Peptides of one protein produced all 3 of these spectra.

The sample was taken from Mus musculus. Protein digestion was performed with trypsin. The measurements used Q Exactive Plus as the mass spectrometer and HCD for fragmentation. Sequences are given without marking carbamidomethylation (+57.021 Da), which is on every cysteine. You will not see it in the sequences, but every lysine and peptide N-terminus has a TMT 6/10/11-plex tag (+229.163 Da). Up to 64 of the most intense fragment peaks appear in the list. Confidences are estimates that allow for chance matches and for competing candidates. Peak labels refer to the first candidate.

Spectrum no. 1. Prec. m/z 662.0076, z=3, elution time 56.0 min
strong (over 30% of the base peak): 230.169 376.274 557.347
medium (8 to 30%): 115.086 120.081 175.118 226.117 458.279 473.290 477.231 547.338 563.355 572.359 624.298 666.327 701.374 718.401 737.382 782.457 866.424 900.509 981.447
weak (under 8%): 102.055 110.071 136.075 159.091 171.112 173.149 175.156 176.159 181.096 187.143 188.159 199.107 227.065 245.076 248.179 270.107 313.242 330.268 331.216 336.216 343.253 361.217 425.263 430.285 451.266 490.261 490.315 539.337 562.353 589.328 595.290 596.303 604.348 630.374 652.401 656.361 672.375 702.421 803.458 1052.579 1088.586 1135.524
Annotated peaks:
- 102.055: immonium E
- 120.081: immonium F
- 230.169: intact tag
- 376.274: y1
- 473.290: y2-NH3
- 477.231: b2
- 490.315: y2
- 547.338: y3
- 596.303: a3
- 624.298: b3
- 701.374: y5-NH3
- 718.401: y5
- 737.382: b4
- 866.424: b5
- 981.447: b6
- 1135.524: b8-H2O
Interpretation: SCFLEDATIGNGNK (prob. 99%)

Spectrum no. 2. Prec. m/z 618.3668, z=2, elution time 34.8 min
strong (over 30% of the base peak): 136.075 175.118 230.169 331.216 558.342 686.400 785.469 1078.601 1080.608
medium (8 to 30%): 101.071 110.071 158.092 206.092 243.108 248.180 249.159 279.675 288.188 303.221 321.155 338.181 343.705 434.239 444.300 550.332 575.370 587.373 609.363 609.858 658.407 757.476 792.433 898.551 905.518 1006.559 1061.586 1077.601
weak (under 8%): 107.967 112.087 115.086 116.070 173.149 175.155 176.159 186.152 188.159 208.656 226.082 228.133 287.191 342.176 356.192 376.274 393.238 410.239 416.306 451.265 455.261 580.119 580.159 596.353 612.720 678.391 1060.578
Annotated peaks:
- 101.071: immonium Q
- 112.087: immonium R-NH3
- 136.075: immonium Y
- 158.092: y1-NH3
- 175.118: y1
- 228.133: internal LN
- 230.169: intact tag
- 243.108: internal NQ
- 303.221: a1
- 321.155: y2-NH3
- 331.216: b1
- 338.181: y2
- 342.176: internal NQV
- 356.192: internal LNQ
- 416.306: a2
- 434.239: y3-NH3
- 444.300: b2
- 451.265: y3
- 455.261: internal LNQV
- 550.332: y4
- 558.342: b3
- 609.363: precursor-H2O²⁺
- 609.858: precursor-NH3²⁺
- 658.407: a4
- 678.391: y5
- 686.400: b4
- 757.476: a5
- 785.469: b5
- 792.433: y6
- 898.551: b6
- 905.518: y7
Interpretation: TLNQVLYR (prob. 99%)

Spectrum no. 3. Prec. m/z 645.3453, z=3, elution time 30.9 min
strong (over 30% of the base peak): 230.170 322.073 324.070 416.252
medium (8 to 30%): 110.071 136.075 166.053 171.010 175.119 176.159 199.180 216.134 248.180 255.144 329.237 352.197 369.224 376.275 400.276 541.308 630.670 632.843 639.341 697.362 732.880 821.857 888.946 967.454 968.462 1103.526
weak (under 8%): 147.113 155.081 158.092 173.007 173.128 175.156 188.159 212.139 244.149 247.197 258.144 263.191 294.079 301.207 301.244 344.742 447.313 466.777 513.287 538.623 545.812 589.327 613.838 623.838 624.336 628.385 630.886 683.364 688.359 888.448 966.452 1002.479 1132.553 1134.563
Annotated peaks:
- 158.092: y1-NH3
- 175.119: y1
- 230.170: intact tag
- 255.144: y2-NH3
- 352.197: y3-NH3
- 369.224: y3
- 416.252: b3²⁺
- 466.777: b4²⁺
- 541.308: y5
- 545.812: b6²⁺
- 589.327: b7²⁺
- 623.838: b8-H2O²⁺
- 624.336: b8-H2O²⁺+i
- 632.843: b8²⁺
- 639.341: precursor-H2O³⁺
- 688.359: b9-H2O²⁺
- 697.362: b9²⁺
- 732.880: b10²⁺
- 1002.479: y10
- 1103.526: y11
Interpretation: KEDTGTSSEATPPR (prob. 99%)

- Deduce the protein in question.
  Z-DNA-binding protein 1 (Zbp1, Q9QY24).

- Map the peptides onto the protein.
  TLNQVLYR (44-51), SCFLEDATIGNGNK (311-324), KEDTGTSSEATPPR (346-359).

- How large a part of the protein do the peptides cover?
  covered=36; length=411 residues; coverage=9%